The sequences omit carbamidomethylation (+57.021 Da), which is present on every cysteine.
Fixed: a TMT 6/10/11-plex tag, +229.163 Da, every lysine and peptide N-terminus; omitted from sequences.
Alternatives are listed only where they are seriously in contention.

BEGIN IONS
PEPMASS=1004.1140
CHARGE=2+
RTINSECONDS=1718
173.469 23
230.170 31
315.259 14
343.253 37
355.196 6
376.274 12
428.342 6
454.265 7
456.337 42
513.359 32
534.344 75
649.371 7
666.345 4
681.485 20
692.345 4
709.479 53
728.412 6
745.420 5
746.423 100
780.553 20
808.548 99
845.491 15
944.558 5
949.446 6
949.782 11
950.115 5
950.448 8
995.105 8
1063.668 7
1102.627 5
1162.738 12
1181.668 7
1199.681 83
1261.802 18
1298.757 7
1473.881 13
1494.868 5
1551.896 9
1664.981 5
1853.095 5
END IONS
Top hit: LLGPVVPGTVVPN[Deamidated]GTK
Assignment confidence: near certain, 99%
Not ruled out: none in contention
Mods: deamidation on N13 | Elemental formula: C87[13C]8H161N19[15N]2O25 | Theoretical neutral mass: 2006.2182 Da | Matched intensity: 91% | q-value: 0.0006 | From protein: 2-methylcitrate dehydratase-like protein (CTHT_0013170, G0S1D1) | Location: 129-144 | Organism: Chaetomium thermophilum
Annotated peaks: 230.17 [intact tag], 315.26 [a1], 343.25 [b1], 355.20 [int(VPGT)], 376.27 [y1], 428.34 [a2], 454.27 [int(PGTVV)], 456.34 [b2], 513.36 [b3], 534.34 [y3], 649.37 [y4], 681.49 [a5], 709.48 [b5], 728.41 [y5-H2O], 746.42 [y5], 780.55 [a6], 808.55 [b6], 845.49 [y6], 944.56 [y7], 995.11 [prec-H2O^2], 1063.67 [b9], 1102.63 [y9], 1162.74 [b10], 1181.67 [y10-H2O], 1199.68 [y10], 1261.80 [b11], 1298.76 [y11], 1473.88 [b13], 1494.87 [y13], 1551.90 [y14], 1664.98 [y15]

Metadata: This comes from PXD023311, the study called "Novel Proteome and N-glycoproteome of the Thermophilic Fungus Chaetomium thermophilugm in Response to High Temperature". Sample from Thermochaetoides thermophila. The protein sample was treated with trypsin for digestion. Recorded with HCD fragmentation (instrument: Q Exactive Plus).